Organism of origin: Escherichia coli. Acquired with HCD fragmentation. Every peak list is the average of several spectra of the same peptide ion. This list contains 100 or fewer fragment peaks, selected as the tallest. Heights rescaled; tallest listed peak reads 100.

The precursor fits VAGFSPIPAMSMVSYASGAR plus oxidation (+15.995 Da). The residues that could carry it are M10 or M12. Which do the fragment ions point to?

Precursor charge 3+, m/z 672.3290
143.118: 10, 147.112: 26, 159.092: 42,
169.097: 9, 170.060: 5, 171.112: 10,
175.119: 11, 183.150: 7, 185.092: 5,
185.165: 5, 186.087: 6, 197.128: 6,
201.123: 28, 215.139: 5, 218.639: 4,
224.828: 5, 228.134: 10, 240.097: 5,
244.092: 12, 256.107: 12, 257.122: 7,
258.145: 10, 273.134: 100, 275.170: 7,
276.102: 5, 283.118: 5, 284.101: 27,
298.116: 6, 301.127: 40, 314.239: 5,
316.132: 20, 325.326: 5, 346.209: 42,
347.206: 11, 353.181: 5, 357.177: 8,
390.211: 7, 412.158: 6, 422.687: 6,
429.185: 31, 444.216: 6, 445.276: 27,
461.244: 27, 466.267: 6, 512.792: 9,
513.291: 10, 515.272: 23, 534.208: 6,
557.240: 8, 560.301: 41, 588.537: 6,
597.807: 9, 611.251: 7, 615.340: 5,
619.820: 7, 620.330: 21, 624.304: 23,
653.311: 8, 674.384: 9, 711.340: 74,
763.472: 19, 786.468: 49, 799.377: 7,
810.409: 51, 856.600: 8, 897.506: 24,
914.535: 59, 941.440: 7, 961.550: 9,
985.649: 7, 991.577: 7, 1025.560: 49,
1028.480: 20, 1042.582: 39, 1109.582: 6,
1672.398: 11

It is M10, and not M12, that fits y(9)+ at 941.440 and y(10)+ at 1028.480. VAGFSPIPAM[Oxidation]SMVSYASGAR, modified at M10.

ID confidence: firm
Fragment ions: y(1)+ at 175.119, y(4)+ at 390.211, y(5)+ at 461.244, y(6)+ at 624.304, y(7)+ at 711.340, y(8)+ at 810.409, y(9)+ at 941.440, y(10)+ at 1028.480, b(2)+ at 171.112, b(3)+ at 228.134, a(2)+ at 143.118